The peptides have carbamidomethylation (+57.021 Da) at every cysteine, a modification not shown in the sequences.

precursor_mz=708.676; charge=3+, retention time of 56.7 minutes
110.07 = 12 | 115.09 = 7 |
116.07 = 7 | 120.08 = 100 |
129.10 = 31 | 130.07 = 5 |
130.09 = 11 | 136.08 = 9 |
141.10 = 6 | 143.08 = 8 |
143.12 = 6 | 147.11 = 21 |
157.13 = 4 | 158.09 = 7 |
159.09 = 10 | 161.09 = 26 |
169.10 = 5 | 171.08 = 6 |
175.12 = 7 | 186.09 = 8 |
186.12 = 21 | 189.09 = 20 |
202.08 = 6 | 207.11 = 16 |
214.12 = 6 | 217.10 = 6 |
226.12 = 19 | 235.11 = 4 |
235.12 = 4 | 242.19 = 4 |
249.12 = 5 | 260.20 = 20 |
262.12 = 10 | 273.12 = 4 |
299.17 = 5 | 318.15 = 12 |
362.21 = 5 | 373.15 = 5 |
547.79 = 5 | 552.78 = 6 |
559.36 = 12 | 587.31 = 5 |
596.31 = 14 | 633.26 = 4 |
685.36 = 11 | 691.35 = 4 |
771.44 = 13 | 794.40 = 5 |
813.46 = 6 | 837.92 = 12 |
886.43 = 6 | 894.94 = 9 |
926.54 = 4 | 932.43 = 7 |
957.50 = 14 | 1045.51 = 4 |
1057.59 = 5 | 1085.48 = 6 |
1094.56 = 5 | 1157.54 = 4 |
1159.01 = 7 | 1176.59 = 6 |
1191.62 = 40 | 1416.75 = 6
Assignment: TSFNSGNPQPHGEPDWIIK
How sure: 99%
Mods: none
Formula: C95H138N26O30
Cleavages seen: 11 of 18
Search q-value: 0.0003
Neutral mass: 2123.006 Da
Residues the ladder does not order: T1-S2, G6-Q9, G12-E13, P14-D15, W16-I17
Interpreted peaks: [(147.11, "y1 +K"), (260.20, "y2 +I"), (559.36, "y4 +WI"), (771.44, "y6 +PD"), (957.50, "y8 +GE"), (1094.56, "y9 +H"), (547.79, "y9++"), (1191.62, "y10 +P"), (596.31, "y10++"), (794.40, "y14++"), (837.92, "y15++ +S"), (894.94, "y16++ +N"), (189.09, "b2 +TS"), (129.10, "y1-H2O"), (130.09, "y1-NH3"), (242.19, "y2-H2O"), (587.31, "y10-H2O++"), (886.43, "y16-NH3++"), (171.08, "b2-H2O"), (318.15, "b3-H2O"), (161.09, "a2"), (202.08, "int(NS)"), (207.11, "int(SF-CO)"), (217.10, "int(SF-H2O)"), (226.12, "int(PQ)"), (235.11, "int(SF)"), (235.12, "int(PH)"), (262.12, "int(FN)"), (373.15, "int(NSGN)"), (633.26, "int(PHGEPD)"), (110.07, "imm H"), (120.08, "imm F"), (159.09, "imm W")]

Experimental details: Digestion enzyme: trypsin. Spectra were acquired by HCD fragmentation; the instrument was Orbitrap Exploris 480.